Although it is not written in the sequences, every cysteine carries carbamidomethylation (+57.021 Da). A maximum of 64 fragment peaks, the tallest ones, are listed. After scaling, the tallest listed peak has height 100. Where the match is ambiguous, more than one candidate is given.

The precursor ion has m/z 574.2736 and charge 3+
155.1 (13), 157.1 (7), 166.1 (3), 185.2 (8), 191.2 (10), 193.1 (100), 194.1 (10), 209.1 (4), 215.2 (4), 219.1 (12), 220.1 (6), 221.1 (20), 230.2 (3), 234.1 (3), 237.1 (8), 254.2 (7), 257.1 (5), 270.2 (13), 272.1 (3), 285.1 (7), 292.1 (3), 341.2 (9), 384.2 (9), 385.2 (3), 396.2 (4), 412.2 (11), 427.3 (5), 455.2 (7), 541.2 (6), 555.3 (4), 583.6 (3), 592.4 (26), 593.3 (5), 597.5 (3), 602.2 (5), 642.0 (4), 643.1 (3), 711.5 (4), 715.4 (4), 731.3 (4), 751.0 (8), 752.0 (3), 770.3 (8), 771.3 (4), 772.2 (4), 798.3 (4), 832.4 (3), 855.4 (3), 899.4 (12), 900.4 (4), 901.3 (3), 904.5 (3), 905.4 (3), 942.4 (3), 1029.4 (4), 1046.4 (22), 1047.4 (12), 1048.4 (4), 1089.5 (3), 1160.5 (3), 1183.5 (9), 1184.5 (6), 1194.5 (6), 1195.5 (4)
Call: GYAFVHFETQEAADK[Label:13C(6)15N(2)] (firm)
Mods: a heavy SILAC label on K15; Elemental formula: C72[13C]6H109N17[15N]2O25; Mass error: +0.3 ppm; Share of listed intensity explained: 59%; Cleavages seen: 13 of 14; Protein: Polyadenylate-binding protein 4 (PABPC4, Q13310); Protein positions: 139-153; Order taken from the database: T9-Q10
Fragment ions:
m/z 155.1: y1+
m/z 193.1: a2+
m/z 221.1: b2+
m/z 270.2: y2+
m/z 292.1: b3+
m/z 341.2: y3+
m/z 412.2: y4+
m/z 541.2: y5+
m/z 592.4: y10++
m/z 642.0: y11++
m/z 715.4: y12++
m/z 751.0: y13++
m/z 770.3: y7+
m/z 771.3: y7+ isotope
m/z 832.4: y14++
m/z 899.4: y8+
m/z 900.4: y8+ isotope
m/z 1029.4: y9-NH3+
m/z 1046.4: y9+
m/z 1047.4: y9+ isotope
m/z 1183.5: y10+
m/z 1184.5: y10+ isotope

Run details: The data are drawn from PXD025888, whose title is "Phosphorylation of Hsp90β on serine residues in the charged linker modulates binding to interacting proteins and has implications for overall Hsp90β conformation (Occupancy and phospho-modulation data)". Sample origin: Homo sapiens. The mass spectrometer used for acquisition was Orbitrap Fusion. Fragment masses are of low resolution, good to about 0.5 m/z.